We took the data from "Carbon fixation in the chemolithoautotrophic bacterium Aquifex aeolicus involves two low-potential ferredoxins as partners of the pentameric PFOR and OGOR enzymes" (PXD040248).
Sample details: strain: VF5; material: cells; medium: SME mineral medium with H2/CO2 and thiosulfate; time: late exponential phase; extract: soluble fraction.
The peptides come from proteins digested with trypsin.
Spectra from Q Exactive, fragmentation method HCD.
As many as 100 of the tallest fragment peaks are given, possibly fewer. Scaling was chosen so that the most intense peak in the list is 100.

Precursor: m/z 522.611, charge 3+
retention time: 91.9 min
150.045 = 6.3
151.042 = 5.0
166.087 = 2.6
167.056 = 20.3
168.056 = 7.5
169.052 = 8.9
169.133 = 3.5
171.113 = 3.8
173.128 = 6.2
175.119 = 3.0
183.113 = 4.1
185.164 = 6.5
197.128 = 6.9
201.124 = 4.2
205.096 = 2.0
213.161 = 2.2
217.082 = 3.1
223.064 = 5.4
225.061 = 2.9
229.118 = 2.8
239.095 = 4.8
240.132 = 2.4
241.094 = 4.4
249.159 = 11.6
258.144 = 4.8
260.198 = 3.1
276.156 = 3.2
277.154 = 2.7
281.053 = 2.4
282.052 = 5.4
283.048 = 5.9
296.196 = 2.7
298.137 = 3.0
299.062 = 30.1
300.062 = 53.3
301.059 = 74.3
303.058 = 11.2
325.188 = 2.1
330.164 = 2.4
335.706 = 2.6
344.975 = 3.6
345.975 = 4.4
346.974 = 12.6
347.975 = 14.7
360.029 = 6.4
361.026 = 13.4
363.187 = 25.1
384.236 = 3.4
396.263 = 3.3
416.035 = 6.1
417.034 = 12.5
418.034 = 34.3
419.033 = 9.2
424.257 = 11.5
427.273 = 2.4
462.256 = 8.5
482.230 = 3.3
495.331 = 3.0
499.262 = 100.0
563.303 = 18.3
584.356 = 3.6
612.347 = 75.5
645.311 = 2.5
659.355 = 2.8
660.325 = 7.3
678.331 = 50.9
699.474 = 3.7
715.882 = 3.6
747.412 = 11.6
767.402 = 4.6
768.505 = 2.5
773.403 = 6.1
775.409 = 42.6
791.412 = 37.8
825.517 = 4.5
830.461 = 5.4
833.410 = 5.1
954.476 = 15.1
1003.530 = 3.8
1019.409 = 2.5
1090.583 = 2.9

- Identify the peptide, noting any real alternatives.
  RGAVDIYLDTVSEK (prob. 99%)

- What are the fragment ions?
  y2 = 276.156 | y3 = 363.187 | y4 = 462.256 | y5 = 563.303 | y6 = 678.331 | y7 = 791.412 | y8 = 954.476 | b4 = 384.236 | b5 = 499.262 | b6 = 612.347 | b7 = 775.409 | y2-H2O = 258.144 | y6-H2O = 660.325 | y7-H2O = 773.403 | b5-NH3 = 482.230 | a7 = 747.412 | int(AV) = 171.113 | int(TV-CO) = 173.128 | int(TV-H2O) = 183.113 | int(TV) = 201.124 | int(DT) = 217.082 | int(DI) = 229.118 | int(IY-CO) = 249.159 | int(IY) = 277.154 | int(LDT) = 330.164

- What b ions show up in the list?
  b4, b5, b6 and b7.